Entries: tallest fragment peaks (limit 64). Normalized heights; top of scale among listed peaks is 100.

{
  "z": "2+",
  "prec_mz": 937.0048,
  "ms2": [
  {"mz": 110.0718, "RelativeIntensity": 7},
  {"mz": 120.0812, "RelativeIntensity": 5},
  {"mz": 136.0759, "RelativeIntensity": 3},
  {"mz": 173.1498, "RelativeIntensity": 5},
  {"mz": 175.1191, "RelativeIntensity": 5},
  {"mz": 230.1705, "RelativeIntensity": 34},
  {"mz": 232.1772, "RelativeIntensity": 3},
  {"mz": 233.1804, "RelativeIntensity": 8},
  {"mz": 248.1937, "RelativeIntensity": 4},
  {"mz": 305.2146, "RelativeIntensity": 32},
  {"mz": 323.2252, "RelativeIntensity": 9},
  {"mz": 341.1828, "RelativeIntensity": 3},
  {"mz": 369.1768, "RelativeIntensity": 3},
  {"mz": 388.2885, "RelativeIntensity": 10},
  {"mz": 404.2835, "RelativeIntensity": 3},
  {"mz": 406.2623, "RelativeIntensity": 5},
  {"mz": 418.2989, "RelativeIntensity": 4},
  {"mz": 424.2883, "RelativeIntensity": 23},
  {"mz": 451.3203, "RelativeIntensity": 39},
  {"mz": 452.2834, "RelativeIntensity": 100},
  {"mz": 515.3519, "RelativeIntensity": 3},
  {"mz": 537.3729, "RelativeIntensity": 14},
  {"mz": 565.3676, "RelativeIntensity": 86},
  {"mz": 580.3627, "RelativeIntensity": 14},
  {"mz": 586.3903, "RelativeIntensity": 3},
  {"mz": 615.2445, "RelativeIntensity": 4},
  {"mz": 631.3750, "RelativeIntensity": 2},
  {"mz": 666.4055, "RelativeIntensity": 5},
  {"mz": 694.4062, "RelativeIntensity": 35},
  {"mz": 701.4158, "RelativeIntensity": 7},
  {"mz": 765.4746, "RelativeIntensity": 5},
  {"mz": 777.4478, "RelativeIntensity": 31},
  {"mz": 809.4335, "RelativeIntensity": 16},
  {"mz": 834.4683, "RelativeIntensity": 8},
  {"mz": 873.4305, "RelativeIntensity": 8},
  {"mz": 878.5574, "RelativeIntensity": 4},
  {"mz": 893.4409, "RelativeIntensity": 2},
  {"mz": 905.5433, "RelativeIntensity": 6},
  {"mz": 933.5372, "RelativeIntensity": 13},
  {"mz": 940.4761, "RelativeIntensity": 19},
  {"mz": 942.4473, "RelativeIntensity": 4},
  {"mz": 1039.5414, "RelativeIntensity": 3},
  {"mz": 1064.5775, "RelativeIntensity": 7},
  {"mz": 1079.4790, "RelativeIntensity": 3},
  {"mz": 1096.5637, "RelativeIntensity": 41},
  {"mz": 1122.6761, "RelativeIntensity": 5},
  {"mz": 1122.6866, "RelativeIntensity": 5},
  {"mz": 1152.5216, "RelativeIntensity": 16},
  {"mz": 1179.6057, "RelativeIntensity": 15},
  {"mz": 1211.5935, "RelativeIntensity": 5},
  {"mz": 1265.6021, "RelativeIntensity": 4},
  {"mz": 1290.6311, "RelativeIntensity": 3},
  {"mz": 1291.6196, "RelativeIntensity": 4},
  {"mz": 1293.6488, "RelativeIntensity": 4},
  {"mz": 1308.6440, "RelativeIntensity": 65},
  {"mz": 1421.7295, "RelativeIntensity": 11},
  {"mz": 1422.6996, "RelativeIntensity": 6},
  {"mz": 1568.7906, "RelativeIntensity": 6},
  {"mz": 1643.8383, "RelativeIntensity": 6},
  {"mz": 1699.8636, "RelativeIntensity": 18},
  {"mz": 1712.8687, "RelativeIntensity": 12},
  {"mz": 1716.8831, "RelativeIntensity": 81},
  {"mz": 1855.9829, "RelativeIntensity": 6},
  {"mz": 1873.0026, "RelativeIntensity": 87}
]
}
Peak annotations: 451.32 -> y1, 580.36 -> y2, 694.41 -> y3, 809.43 -> y4, 940.48 -> y5, 1039.54 -> y6, 1096.56 -> y7, 1211.59 -> y8, 1308.64 -> y9, 1421.73 -> y10, 452.28 -> b1, 565.37 -> b2, 777.45 -> b4, 834.47 -> b5, 933.54 -> b6, 1064.58 -> b7, 1179.61 -> b8, 1293.65 -> b9, 1422.70 -> b10, 1290.63 -> y9-H2O, 1291.62 -> y9-NH3, 424.29 -> a1, 537.37 -> a2, 905.54 -> a6, 1873.00 -> precursor, 369.18 -> int PDGV, 615.24 -> int PDGVMD, 120.08 -> imm. F, 305.21 -> cleaved tag
Peptide call: [+304.2071]-FLPDGVMDNEK[+304.2071] - 0.99
Modified residues: a TMTpro tag on the N-terminus and a TMTpro tag on K11; Precursor error: +0.1 ppm; Explained intensity: 70%; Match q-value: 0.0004; Protein match: Supervillin isoform X1 (SVIL, A0A9F5IXR4); Protein positions: 487-497; Taxon: Python bivittatus; Neutral mass: 1871.995 Da; Order not shown by the fragments: none

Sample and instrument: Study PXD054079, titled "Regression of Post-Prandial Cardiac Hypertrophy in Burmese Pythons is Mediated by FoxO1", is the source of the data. Sample species: Python bivittatus. Digestion enzyme: trypsin. For these measurements the instrument was Q Exactive HF-X. Peaks come from MaxQuant's processed lists, in which most multiply charged fragments are given as 1+.